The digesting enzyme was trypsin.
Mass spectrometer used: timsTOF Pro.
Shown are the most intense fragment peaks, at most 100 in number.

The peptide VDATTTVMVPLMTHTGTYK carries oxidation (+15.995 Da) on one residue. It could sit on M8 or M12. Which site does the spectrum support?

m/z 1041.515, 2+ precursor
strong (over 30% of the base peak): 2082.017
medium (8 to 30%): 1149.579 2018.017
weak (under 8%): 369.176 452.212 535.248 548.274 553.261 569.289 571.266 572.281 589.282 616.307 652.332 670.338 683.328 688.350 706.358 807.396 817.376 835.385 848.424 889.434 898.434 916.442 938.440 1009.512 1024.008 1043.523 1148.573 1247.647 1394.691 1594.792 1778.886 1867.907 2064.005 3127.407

A fit to b8 at 835.385, y10 at 1148.573 and y11 at 1247.647 is obtained with M8 and not with M12. Assigned site M8: VDATTTVM(ox)VPLMTHTGTYK.

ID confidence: 0.99
Peaks accounted for: 369.176 b4-H2O, 569.289 y5, 571.266 b6-H2O, 589.282 b6, 670.338 b7-H2O, 688.350 b7, 706.358 y6, 807.396 y7, 817.376 b8-H2O, 835.385 b8, 848.424 y15²⁺, 916.442 b9-H2O, 938.440 y8, 1009.512 parent-CH4SO²⁺, 1148.573 y10, 1247.647 y11, 1394.691 y12, 1594.792 y14, 1778.886 y16-H2O, 2082.017 parent